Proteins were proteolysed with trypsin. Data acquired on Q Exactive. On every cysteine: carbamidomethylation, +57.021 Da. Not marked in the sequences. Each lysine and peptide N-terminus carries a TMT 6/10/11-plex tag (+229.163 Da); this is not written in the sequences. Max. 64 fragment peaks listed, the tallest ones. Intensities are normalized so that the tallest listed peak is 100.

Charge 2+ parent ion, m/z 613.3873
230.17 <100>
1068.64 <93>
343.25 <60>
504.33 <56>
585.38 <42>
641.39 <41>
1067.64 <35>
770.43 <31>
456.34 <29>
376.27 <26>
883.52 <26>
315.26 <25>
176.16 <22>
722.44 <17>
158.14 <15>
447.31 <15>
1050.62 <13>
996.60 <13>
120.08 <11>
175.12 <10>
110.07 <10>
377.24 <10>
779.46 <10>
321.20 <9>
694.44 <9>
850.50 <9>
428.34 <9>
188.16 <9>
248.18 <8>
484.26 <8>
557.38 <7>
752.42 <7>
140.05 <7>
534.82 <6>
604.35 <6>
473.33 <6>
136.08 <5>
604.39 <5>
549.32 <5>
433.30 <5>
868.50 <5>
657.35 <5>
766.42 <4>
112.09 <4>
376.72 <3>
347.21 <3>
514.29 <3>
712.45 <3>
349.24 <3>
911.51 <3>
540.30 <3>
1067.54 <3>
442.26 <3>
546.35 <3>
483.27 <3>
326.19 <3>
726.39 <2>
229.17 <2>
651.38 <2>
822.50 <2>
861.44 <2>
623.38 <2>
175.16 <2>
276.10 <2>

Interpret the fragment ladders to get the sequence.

Neutral precursor mass: 1224.760 Da, from m/z 613.3873 at charge 2+.

The y series goes from the C-terminus, and its starting value is water plus a proton (19.018):
y1 376.27: +357.25 = K(+229.16)
y2 447.31: +71.04 = A
y3 504.33: +57.02 = G
y4 641.39: +137.06 = H
y5 770.43: +129.04 = E
y6 883.52: +113.09 = L/I
The gap from the last y ion to the whole peptide (MH+) is 342.25, which corresponds to L/I with the terminal +229.16

b ladder from the N-terminus, baseline proton = 1.007:
b1 343.25: +342.24 = L/I with the terminal +229.16
b2 456.34: +113.09 = L/I
b3 585.38: +129.04 = E
b4 722.44: +137.06 = H
b5 779.46: +57.02 = G
b6 850.50: +71.04 = A
Step from the last b ion to MH+ less water: 357.26 = K(+229.16)

With a calculated mass of 1224.760 Da, LIEHGAK is the matched peptide. These steps cannot tell L from I.

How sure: very high, 99%
Ions assigned:
ion	m/z
y1	376.27
y2	447.31
y3	504.33
y4	641.39
y4 2+	321.20
y5	770.43
y6	883.52
y6 2+	442.26
b1	343.25
b2	456.34
b3	585.38
b4	722.44
b5	779.46
b6	850.50
y4-H2O	623.38
y5-H2O	752.42
y5-H2O 2+	376.72
a1	315.26
a2	428.34
a3	557.38
a4	694.44
a6	822.50
H immonium	110.07
tag ion	230.17